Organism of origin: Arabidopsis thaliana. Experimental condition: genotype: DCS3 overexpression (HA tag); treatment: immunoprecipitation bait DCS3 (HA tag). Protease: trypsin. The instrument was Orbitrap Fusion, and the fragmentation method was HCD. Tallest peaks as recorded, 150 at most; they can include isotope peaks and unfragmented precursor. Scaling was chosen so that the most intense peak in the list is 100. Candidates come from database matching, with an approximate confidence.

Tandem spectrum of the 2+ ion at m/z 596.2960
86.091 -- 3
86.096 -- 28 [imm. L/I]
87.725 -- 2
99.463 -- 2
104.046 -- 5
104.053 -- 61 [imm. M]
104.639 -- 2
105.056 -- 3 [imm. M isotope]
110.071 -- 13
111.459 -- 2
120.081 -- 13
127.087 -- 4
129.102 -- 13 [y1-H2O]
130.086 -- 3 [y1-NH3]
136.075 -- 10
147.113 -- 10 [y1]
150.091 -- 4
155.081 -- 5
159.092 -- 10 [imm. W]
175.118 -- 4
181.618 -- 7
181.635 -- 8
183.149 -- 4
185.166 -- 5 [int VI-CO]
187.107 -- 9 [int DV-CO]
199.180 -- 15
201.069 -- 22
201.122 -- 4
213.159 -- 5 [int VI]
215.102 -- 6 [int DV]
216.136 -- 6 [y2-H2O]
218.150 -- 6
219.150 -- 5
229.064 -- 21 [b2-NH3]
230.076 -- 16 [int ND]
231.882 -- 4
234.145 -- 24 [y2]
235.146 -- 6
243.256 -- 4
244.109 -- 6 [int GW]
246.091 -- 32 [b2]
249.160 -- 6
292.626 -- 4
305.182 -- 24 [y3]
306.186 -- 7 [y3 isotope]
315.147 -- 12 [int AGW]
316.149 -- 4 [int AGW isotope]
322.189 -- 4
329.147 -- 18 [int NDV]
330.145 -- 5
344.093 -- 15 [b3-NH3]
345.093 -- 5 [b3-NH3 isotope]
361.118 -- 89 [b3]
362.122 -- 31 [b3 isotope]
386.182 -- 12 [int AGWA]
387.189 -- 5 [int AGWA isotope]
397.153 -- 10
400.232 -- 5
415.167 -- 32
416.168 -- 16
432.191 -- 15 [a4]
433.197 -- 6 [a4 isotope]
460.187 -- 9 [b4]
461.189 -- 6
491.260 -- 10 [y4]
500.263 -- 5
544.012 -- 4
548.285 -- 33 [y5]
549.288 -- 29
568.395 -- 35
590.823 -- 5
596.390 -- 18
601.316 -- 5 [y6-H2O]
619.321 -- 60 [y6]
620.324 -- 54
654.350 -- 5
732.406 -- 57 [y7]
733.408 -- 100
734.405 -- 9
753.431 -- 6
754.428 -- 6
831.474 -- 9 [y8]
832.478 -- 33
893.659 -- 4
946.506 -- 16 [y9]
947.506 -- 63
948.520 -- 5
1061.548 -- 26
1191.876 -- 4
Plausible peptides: {"MNDVIAGWASK": "very strong"}
Modifications: none; Monoisotopic mass: 1190.5754 Da; Explained intensity: 52%; Precursor neutral mass: 1190.577 Da